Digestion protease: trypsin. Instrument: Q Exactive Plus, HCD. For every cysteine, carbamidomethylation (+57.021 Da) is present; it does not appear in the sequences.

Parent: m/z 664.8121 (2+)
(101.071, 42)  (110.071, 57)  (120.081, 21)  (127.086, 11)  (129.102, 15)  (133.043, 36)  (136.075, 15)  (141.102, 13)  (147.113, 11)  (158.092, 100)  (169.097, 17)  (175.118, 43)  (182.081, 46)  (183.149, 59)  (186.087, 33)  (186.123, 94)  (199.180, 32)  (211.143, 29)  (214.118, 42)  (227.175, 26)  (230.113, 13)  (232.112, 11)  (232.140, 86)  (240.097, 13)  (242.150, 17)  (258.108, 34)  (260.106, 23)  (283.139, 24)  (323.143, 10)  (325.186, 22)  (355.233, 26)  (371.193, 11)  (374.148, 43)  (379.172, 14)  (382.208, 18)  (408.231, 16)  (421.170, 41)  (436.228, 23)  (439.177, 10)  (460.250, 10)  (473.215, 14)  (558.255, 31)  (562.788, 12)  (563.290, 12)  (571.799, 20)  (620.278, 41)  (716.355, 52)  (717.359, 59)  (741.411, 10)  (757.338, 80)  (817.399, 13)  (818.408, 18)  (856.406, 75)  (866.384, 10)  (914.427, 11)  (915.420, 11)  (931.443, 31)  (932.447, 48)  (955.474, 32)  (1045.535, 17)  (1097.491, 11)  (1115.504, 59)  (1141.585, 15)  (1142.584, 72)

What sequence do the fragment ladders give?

The precursor ion (m/z 664.8121, charge 2+) has a neutral mass of 1327.610 Da.

y ions read from the C-terminal end; the starting point is water plus a proton (19.018):
y1 175.118: +156.100 = R
y2 232.140: +57.022 = G
y4 460.250: +228.110 = possibly D + L/I, or E + V, or M + P
y5 620.278: +160.028 = C(+57.02)
y6 757.338: +137.060 = H
y7 856.406: +99.068 = V
y8 955.474: +99.068 = V
y9 1115.504: +160.030 = C(+57.02)
Interval from the last y ion to the full peptide (MH+): 213.11 = possibly G + R, or N + V

b series read N-terminus first; origin at a proton (1.007):
b2 214.118: +213.111 = possibly G + R, or N + V
b3 374.148: +160.030 = C(+57.02)
b4 473.215: +99.067 = V
b? 1097.491: +624.276 = a gap, not read here
Remaining mass between the last b ion and MH+ - H2O: 213.12 = possibly G + R, or N + V

Partial sequence: [gap 213.111]CVVHC[gap 228.110]GR.

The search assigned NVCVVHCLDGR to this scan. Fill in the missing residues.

The gap of 213.111 is NV, calculated 213.111.
The gap of 228.110 is LD, calculated 228.111.
Its calculated mass is 1327.613 Da, and the precursor gives 1327.610.

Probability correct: 0.99
Fragment matches: 175.118 = y1 | 232.140 = y2 | 460.250 = y4 | 620.278 = y5 | 757.338 = y6 | 379.172 = y6^2+ | 856.406 = y7 | 955.474 = y8 | 1115.504 = y9 | 558.255 = y9^2+ | 214.118 = b2 | 374.148 = b3 | 473.215 = b4 | 1097.491 = b9 | 158.092 = y1-NH3 | 186.123 = a2 | 232.112 = int. VC-CO | 260.106 = int. VC | 110.071 = H immonium | 133.043 = C(cam) immonium